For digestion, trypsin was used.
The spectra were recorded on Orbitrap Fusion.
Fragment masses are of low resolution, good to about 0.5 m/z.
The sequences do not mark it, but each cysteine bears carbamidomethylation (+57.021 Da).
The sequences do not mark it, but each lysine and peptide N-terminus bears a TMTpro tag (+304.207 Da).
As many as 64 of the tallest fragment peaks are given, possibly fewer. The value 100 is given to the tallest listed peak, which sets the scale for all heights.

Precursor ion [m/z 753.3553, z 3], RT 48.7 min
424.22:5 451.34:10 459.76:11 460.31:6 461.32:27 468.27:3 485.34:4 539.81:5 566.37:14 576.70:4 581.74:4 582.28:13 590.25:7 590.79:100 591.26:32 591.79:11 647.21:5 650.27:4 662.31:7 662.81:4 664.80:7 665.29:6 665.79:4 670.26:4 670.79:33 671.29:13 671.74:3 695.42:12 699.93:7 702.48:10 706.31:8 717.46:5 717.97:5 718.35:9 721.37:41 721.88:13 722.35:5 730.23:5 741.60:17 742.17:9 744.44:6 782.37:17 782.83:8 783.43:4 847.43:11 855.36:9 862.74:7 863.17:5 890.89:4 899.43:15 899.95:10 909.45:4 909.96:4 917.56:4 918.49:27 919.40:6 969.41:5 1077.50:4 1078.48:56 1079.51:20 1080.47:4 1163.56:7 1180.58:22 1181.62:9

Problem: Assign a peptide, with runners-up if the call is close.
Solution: GVPCEACPNNCEDK, probability 0.99

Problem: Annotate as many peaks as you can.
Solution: 590.79: y(7)^2+; 1078.48: b(7); 670.79: y(8)^2+; 461.32: b(2); 918.49: b(6); 1180.58: y(7); 1079.51: b(7) isotope; 782.37: b(11)^2+; 899.43: y(12)^2+; 566.37: y(2); 695.42: y(3); 847.43: b(5); 459.76: b(6)^2+; 451.34: y(1); 702.48: b(10)^2+; 718.35: b(4); 1181.62: y(7) isotope; 855.36: y(4); 706.31: y(9)^2+; 1163.56: y(7)-NH3; 919.40: b(6) isotope; 539.81: b(7)^2+; 969.41: y(5)

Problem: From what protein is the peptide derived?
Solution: Cysteine-rich secretory protein 1 (CRISP1, Q9XSD3), residues 192 to 205.

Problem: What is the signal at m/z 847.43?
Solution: That peak, m/z 847.43, is b(5): the first 5 residues (GVPCE), charge 1+.

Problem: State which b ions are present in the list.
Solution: b2, b4, b5, b6, b7, b10 and b11.

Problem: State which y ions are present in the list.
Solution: y1, y2, y3, y4, y5, y7, y8, y9 and y12.